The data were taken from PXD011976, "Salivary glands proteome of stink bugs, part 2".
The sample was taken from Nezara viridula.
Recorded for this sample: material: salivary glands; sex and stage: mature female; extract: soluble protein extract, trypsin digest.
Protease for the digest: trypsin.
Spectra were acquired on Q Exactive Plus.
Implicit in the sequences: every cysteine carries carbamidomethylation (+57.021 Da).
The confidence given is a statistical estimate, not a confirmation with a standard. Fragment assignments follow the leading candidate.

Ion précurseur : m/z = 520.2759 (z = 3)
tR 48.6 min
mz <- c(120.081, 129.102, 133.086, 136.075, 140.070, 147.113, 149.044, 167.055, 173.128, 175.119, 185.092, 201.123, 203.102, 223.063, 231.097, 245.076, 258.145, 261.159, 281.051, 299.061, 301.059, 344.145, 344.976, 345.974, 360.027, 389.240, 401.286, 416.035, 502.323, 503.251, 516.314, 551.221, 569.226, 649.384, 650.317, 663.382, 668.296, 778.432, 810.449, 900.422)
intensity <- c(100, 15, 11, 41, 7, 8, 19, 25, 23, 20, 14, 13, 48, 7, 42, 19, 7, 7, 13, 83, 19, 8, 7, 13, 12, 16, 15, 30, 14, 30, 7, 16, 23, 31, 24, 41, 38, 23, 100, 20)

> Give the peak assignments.
- y1, 147.113
- y3, 389.240
- y4, 502.323
- y5, 649.384
- y6, 778.432
- b6, 569.226
- b7, 668.296
- y1-H2O, 129.102
- y2-H2O, 258.145
- b6-H2O, 551.221
- imm(F), 120.081

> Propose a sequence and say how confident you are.
DSGHTAVLEFLLEK, 99%

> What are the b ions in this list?
b6 and b7.